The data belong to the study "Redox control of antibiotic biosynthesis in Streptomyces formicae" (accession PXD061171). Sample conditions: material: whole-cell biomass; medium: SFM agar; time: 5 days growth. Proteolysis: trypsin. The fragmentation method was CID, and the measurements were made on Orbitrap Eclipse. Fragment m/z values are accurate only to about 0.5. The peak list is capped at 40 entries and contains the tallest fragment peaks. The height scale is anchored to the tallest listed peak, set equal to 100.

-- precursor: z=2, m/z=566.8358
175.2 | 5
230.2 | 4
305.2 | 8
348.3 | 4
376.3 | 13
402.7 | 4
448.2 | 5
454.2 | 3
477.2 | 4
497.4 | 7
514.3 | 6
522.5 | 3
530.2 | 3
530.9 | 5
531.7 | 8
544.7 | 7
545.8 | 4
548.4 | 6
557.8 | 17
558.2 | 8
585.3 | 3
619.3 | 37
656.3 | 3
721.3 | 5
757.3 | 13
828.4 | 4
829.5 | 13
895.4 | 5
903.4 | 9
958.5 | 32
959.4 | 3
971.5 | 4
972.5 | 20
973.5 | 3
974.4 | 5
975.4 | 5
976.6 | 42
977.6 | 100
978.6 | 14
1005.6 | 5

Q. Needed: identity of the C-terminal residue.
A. Arginine (R).

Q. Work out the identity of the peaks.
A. y1 +R 175.2, y4 +PLE 514.3, y5 +A 585.3, y6 +A 656.3, y7 +T 757.3, b1 +[TMTpro]-A 376.3, b2 +T 477.2, b3 +A 548.4, b4 +A 619.3, b6 +PL 829.5, b7 +E 958.5, a1 348.3, prec-H2O^2 557.8, b7 iso1 959.4

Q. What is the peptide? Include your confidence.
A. [TMTpro]-ATAAPLER
Confidence: very high
Alternative assignments: none